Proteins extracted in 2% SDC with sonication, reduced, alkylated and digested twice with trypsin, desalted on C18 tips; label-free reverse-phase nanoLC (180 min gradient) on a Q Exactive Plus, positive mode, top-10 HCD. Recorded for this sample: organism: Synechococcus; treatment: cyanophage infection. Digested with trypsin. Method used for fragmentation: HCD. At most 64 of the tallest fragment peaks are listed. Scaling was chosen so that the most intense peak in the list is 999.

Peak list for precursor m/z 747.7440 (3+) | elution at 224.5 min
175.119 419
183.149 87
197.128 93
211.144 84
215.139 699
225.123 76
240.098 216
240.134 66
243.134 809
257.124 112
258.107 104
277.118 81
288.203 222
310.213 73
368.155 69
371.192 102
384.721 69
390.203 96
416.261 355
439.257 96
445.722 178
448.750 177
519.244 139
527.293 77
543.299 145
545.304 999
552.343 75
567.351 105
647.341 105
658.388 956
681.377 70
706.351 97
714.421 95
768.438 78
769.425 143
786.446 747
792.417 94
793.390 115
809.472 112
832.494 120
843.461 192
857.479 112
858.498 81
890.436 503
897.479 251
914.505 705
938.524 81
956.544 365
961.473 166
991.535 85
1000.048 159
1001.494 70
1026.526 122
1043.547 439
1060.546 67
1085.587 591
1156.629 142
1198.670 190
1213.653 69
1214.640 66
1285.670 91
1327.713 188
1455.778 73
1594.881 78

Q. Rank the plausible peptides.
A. LEFEKPLVELEQQIEQIR, 99%

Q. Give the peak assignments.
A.
- 175.119: y1
- 183.149: internal PL-28
- 211.144: internal PL
- 215.139: a2
- 225.123: b2-18
- 240.098: internal EQ-18
- 243.134: b2
- 257.124: internal QQ
- 258.107: internal EQ
- 277.118: internal EF
- 288.203: y2
- 310.213: internal PLV
- 371.192: internal LEQ
- 384.721: y6-18^2
- 390.203: b3
- 416.261: y3
- 439.257: internal PLVE
- 448.750: y7-18^2
- 519.244: b4
- 527.293: y4-18
- 543.299: b9^2
- 545.304: y4
- 647.341: b5
- 658.388: y5
- 681.377: internal PLVELE
- 768.438: y6-18
- 769.425: y6-17
- 786.446: y6
- 792.417: b13^2
- 857.479: b7
- 897.479: y7-17
- 914.505: y7
- 956.544: b8
- 991.535: y16-17^2
- 1000.048: y16^2
- 1026.526: y8-17
- 1043.547: y8
- 1085.587: b9
- 1156.629: y9
- 1198.670: b10
- 1285.670: y10
- 1327.713: b11
- 1455.778: b12
- 1594.881: y13

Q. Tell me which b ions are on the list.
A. b2, b3, b4, b5, b7, b8, b9, b10, b11, b12 and b13.

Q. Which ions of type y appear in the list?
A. y1, y2, y3, y4, y5, y6, y7, y8, y9, y10, y13 and y16.

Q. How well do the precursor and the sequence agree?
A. The m/z calculates to 747.7424, so the error is +2.2 ppm.